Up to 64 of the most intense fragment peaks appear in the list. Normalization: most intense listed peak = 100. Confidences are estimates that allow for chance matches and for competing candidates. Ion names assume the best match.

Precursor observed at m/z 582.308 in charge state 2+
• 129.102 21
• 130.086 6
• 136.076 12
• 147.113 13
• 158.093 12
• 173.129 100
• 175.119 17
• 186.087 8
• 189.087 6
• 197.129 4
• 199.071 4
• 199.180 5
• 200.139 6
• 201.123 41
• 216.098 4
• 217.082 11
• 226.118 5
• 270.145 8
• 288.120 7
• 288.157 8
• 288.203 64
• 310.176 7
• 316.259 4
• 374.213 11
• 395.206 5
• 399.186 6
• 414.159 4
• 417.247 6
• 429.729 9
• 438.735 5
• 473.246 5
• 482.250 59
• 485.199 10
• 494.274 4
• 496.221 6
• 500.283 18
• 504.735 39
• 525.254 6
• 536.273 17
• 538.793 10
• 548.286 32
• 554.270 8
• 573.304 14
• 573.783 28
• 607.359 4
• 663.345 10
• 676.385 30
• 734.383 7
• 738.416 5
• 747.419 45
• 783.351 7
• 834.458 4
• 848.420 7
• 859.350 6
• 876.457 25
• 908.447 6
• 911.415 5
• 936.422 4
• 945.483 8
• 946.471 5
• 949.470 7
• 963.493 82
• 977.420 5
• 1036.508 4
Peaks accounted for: 175.119 (y1); 288.203 (y2); 417.247 (y3); 548.286 (y4); 676.385 (y5); 747.419 (y6); 374.213 (y6++); 876.457 (y7); 438.735 (y7++); 963.493 (y8); 482.250 (y8++); 538.793 (y9++); 201.123 (b2); 288.157 (b3); 158.093 (y1-NH3); 429.729 (y7-H2O++); 945.483 (y8-H2O); 946.471 (y8-NH3); 473.246 (y8-H2O++); 270.145 (b3-H2O); 399.186 (b4-H2O); 173.129 (a2); 573.304 (precursor-H2O++); 189.087 (int. SE-CO); 199.071 (int. SE-H2O); 200.139 (int. AK); 217.082 (int. SE); 288.120 (int. SEA)
Proposed sequence: SLSEAKMELR
Reliability: confident
Close rivals: -
Elemental formula: C48H86N14O17S
Calculated monoisotopic mass: 1162.6016 Da
Share of listed intensity explained: 67%
Measured neutral mass: 1162.601 Da
Order not fixed by the main ion series: none
Likely also present: QSTNAYPDLR, charge 2, m/z 582.79; its peaks: 216.098 (b2); 500.283 (y4); 663.345 (y5); 734.383 (y6); 949.470 (y8); 1036.508 (y9)

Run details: Conditions of this sample: run type: standard. Ion dissociation was performed by HCD. No biological sample was used; the peptides were synthesised.